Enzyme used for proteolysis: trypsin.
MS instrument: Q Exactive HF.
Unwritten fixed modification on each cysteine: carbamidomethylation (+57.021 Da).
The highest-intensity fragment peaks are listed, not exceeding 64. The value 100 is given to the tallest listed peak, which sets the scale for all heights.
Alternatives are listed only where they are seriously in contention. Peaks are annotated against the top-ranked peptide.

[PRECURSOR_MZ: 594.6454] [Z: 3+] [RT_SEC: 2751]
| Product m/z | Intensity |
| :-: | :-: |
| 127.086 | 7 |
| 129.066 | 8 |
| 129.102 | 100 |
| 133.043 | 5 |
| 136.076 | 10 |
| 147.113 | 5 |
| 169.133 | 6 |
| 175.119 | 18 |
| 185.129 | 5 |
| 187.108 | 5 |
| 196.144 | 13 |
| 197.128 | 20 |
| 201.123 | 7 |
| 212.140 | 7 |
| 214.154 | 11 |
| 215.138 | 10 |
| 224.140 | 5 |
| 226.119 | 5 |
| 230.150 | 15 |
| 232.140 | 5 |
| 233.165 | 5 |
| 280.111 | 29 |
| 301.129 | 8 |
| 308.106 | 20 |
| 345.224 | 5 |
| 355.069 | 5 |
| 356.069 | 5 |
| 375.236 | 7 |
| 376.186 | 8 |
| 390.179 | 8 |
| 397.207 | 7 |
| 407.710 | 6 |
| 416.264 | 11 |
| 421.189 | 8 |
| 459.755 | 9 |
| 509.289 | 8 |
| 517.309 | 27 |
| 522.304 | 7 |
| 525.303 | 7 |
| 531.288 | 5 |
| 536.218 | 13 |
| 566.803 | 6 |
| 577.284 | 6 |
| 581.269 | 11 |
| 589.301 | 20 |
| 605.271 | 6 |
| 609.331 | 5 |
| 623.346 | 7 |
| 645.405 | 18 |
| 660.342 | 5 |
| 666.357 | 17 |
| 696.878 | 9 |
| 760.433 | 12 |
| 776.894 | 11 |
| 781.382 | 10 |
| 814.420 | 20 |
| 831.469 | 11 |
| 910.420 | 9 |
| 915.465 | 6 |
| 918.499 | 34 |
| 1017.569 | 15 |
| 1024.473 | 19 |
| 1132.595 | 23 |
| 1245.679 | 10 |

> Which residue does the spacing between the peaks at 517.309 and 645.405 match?
It works out to 128.096, which fits lysine (K) (residue mass 128.095).

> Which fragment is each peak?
[(133.04, "immonium C(cam)"), (175.12, "y1"), (212.14, "b2-H2O"), (230.15, "b2"), (232.14, "y2"), (345.22, "y3"), (376.19, "internal FLD"), (390.18, "b3"), (416.26, "y4"), (421.19, "internal CFL"), (459.76, "y9^2"), (509.29, "y10^2"), (517.31, "y5"), (536.22, "internal CFLD"), (566.80, "y11^2"), (623.35, "y12^2"), (645.41, "y6"), (696.88, "y13^2"), (760.43, "y7"), (776.89, "y14^2"), (831.47, "y8"), (918.50, "y9"), (1017.57, "y10"), (1132.60, "y11"), (1245.68, "y12")]

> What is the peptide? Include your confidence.
TKCFLDVSADKTALGR
Probability correct: 99%

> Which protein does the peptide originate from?
Peptidyl-prolyl cis-trans isomerase (DPMN_034982, A0A9D4RLG6), residues 4 to 19.